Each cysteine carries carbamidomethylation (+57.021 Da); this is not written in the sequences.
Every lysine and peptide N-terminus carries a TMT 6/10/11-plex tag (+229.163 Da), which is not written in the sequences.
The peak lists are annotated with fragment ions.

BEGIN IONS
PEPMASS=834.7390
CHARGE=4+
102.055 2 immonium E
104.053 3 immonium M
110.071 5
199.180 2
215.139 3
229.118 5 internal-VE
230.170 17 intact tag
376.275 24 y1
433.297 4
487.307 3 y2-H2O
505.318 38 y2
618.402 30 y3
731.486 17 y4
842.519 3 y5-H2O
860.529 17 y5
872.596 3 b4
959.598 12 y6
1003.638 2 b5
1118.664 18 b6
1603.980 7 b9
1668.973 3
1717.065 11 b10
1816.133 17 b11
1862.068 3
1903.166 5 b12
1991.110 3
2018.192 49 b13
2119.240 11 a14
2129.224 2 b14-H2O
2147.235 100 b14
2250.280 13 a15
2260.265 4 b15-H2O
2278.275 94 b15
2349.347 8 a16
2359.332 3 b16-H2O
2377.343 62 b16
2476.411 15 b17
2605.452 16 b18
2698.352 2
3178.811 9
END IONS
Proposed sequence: LKATMDAGKLVSDEMVVELIEK, 0.99
Elemental formula: C137[13C]16H263N29[15N]4O43S2
Theoretical neutral mass: 3334.9267 Da
Precursor mass error: +0.1 ppm
Share of listed intensity explained: 95%
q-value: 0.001
Protein: Adenylate kinase 2, mitochondrial (AK2, P54819)
Stretches of unproven order: L1-T4, A7-K9

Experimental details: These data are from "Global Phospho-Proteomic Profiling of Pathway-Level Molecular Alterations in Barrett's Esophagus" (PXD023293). Biological source: Homo sapiens. The sample: material: esophageal biopsy; multiplexed: Barrett's esophagus, paired adjacent normal and non-Barrett's control biopsies. Proteins were proteolysed with trypsin. Instrument = Q Exactive HF-X. Fragment m/z values are singly charged equivalents where a charge could be assigned, and as recorded otherwise.